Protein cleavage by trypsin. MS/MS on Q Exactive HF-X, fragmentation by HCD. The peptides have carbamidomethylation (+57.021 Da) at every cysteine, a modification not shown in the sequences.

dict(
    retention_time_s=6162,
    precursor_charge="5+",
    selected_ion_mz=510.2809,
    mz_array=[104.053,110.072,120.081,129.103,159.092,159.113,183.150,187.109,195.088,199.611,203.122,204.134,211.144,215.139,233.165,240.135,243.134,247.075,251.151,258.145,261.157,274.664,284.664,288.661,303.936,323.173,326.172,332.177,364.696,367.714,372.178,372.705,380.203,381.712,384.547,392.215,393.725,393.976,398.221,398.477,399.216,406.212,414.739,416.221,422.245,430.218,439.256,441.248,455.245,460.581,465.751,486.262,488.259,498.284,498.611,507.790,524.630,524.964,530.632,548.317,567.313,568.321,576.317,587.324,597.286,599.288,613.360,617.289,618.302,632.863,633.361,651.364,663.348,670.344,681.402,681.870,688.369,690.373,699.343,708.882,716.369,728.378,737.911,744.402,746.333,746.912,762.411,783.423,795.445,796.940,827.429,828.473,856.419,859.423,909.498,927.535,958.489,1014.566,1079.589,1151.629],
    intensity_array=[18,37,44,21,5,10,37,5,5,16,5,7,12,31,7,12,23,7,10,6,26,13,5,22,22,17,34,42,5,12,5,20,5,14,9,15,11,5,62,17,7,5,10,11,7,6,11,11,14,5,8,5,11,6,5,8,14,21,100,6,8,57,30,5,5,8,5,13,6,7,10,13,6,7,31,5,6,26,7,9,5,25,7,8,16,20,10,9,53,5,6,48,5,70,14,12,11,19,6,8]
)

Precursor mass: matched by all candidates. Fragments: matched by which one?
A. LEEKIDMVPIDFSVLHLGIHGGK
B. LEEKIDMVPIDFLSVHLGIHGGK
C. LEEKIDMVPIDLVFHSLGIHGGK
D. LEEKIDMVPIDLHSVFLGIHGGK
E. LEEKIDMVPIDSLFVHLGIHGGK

D (LEEKIDMVPIDLHSVFLGIHGGK). Matched b and y ion counts: 23 for A, 23 for B, 26 for C, 31 for D and 23 for E.

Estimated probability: 99%
Ion assignments: [(530.632, "y15^3+"), (859.423, "b7"), (398.221, "y4"), (568.321, "y6"), (795.445, "y15^2+"), (828.473, "y8"), (120.081, "F immonium"), (110.072, "H immonium"), (183.150, "int(PI-28)"), (326.172, "int(PID)"), (681.402, "y7"), (215.139, "a2"), (576.317, "y11^2+"), (261.157, "y3"), (690.373, "y13^2+"), (728.378, "b6"), (243.134, "b2"), (129.103, "y1-18"), (746.912, "y14^2+"), (1014.566, "y10"), (104.053, "M immonium"), (199.611, "y4^2+"), (211.144, "int(PI)"), (927.535, "y9"), (240.135, "int(EK-18)"), (958.489, "b8"), (439.256, "int(PIDL)"), (633.361, "y12^2+ isotope"), (414.739, "y8^2+"), (251.151, "int(LH)"), (384.547, "y11^3+"), (507.790, "y10^2+"), (567.313, "y11-18^2+"), (1151.629, "y11"), (632.863, "y12^2+"), (247.075, "int(DM)"), (204.134, "y2"), (422.245, "y12^3+"), (737.911, "y14-18^2+"), (498.284, "y14^3+"), (258.145, "int(EK)"), (430.218, "b7^2+"), (663.348, "int(PIDLHS)"), (1079.589, "y20-18^2+"), (364.696, "b6^2+"), (613.360, "b5"), (380.203, "y4-18"), (681.870, "y13-17^2+"), (460.581, "y13^3+"), (372.178, "b3"), (195.088, "int(HG)"), (284.664, "y6^2+"), (187.109, "y2-17")]